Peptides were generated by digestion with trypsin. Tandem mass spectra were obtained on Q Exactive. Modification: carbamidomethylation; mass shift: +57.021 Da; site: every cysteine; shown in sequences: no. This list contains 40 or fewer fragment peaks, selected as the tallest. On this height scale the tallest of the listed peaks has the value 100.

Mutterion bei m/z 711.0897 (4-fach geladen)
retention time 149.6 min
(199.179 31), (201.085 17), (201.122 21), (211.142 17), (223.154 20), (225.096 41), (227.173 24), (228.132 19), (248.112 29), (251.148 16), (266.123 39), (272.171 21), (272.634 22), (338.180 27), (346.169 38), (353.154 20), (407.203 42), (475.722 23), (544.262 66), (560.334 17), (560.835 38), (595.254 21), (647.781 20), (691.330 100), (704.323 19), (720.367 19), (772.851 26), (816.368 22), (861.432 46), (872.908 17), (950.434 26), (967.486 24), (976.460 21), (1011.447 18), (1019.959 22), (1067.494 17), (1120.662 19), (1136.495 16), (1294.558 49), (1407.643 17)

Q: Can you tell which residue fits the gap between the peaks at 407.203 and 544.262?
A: The gap is 137.059, which matches histidine (H), residue mass 137.059.

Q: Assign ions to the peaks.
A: [(201.122, "internal-LS"), (223.154, "internal-HI-CO"), (225.096, "internal-HS"), (228.132, "internal-GLG"), (248.112, "b3-H2O"), (251.148, "internal-HI"), (266.123, "b3"), (272.634, "y4^2"), (338.180, "internal-LSH"), (346.169, "y5^2"), (353.154, "b4"), (407.203, "y3"), (475.722, "b11^2"), (544.262, "y4"), (595.254, "b7"), (647.781, "y11^2"), (691.330, "y5"), (704.323, "y12^2"), (772.851, "y13^2"), (816.368, "y14^2"), (861.432, "y7"), (872.908, "y15^2"), (950.434, "b11"), (976.460, "y8"), (1067.494, "y19^2"), (1136.495, "y9"), (1294.558, "y11"), (1407.643, "y12")]

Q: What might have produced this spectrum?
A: GAHSGQGLGNAFLSHISACDGIFHMTR
Assignment confidence: high, 99%

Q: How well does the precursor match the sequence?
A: Taking 711.0882 as the calculated m/z, the error equals +2.2 ppm.